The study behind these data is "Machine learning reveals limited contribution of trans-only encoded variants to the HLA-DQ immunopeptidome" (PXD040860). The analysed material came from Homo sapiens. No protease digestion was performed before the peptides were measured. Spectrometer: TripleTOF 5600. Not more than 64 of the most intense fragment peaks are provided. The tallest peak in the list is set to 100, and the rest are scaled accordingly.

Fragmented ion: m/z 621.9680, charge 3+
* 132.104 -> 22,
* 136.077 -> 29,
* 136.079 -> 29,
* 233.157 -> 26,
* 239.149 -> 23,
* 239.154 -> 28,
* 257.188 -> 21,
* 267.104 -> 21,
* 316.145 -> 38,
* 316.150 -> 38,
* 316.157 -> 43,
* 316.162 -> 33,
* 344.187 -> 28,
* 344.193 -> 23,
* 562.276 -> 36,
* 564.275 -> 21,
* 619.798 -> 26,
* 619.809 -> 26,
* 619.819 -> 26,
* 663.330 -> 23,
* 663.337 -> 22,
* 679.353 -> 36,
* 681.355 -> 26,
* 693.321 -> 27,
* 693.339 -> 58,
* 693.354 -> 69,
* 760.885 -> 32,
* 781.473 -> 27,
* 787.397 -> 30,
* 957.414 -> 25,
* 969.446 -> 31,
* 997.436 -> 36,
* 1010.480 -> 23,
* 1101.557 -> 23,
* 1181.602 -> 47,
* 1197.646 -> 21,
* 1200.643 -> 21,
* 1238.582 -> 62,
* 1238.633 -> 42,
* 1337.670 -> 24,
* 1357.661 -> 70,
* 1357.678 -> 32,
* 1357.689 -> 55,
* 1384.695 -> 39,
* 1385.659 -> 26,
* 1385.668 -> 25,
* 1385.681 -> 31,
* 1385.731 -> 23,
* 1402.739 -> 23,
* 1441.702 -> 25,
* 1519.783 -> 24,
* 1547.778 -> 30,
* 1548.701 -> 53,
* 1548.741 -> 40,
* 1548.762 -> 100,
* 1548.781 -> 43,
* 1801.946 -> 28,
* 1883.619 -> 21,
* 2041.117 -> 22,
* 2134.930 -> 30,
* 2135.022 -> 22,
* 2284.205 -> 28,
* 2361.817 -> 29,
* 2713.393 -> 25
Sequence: HEATLRCWALGFYPAE
Certainty: 0.90
Formula: C86H122N22O23S
Calculated mass: 1862.8774 Da
Precursor error: +2.6 ppm
Backbone bonds with an ion: 6 of 15
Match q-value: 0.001
Order not fixed by the main ion series: H1-E2, A3-W8, A9-L10, P14-E16
Fragment ions: b12 2+ 693.34 | b10 1181.60 | b11 1238.63 | b13 1548.74 | y3 316.15 | b8 997.44 | a12 1357.68 | b12 1385.68 | Imm-Y 136.08 | b11 2+ 619.81 | b2 267.10